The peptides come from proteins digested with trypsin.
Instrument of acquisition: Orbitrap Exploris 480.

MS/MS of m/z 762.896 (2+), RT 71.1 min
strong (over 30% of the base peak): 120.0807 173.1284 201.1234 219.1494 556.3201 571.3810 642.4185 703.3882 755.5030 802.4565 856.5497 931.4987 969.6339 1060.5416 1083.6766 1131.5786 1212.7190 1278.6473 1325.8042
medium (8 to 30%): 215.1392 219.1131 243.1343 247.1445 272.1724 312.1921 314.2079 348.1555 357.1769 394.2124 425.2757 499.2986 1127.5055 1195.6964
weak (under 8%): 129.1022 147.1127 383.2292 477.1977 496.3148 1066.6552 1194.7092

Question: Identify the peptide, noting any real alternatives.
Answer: {"FVFAEEVFGGAVPR": 0.99}

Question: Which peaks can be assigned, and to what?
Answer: y2 = 272.17 | y5 = 499.30 | y6 = 556.32 | y7 = 703.39 | y8 = 802.46 | y9 = 931.50 | y10 = 1060.54 | y11 = 1131.58 | y12 = 1278.65 | b2 = 247.14 | b3 = 394.21 | a2 = 219.15 | int. FA = 219.11 | int. FAE = 348.16 | int. FAEE = 477.20 | imm(F) = 120.08
Probably mixed in: TVLENLTLAPTLIK, charge 2, m/z 763.46; its peaks: y1 = 147.11 | b2 = 201.12 | b3 = 314.21 | y5 = 571.38 | y6 = 642.42 | y7 = 755.50 | y8 = 856.55 | y9 = 969.63 | y10 = 1083.68 | y11 = 1212.72 | y12 = 1325.80